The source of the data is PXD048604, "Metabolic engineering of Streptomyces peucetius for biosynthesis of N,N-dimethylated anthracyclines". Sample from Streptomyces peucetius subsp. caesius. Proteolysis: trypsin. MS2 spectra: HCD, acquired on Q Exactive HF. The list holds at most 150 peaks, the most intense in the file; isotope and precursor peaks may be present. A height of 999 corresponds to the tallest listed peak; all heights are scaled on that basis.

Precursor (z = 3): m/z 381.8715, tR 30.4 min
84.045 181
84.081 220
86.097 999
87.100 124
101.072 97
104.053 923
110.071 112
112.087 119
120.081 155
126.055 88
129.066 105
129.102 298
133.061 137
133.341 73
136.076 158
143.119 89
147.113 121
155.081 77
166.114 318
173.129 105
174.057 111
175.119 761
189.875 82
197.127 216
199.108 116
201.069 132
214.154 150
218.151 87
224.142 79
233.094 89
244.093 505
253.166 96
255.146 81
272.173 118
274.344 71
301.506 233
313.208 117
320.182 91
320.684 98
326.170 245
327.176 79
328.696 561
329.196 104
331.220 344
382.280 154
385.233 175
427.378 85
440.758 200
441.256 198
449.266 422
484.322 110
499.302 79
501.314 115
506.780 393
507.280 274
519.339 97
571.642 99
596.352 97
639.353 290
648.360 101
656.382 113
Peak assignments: 175.119 y1 +R; 331.220 y2 +R; 166.114 y2++; 656.382 y5 +PLD; 328.696 y5++; 385.233 y6++ +L; 449.266 y7++ +Q; 506.780 y8++ +D; 313.208 y2-H2O; 639.353 y5-NH3; 320.182 y5-NH3++; 440.758 y7-NH3++; 244.093 internal DQ; 326.170 internal PLD; 84.045 imm(Q-NH3); 86.097 imm(L/I); 101.072 imm(Q); 104.053 imm(M); 112.087 imm(R-NH3); 87.100 imm(L/I) iso1; 327.176 internal PLD iso1; 329.196 y5++ iso1; 441.256 y7-NH3++ iso1; 507.280 y8++ iso1
ID: MDQLPLDRR, probability 0.99
Calculated mass: 1142.5866 Da
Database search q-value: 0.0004
Organism: Streptomyces peucetius
Measured neutral mass: 1142.593 Da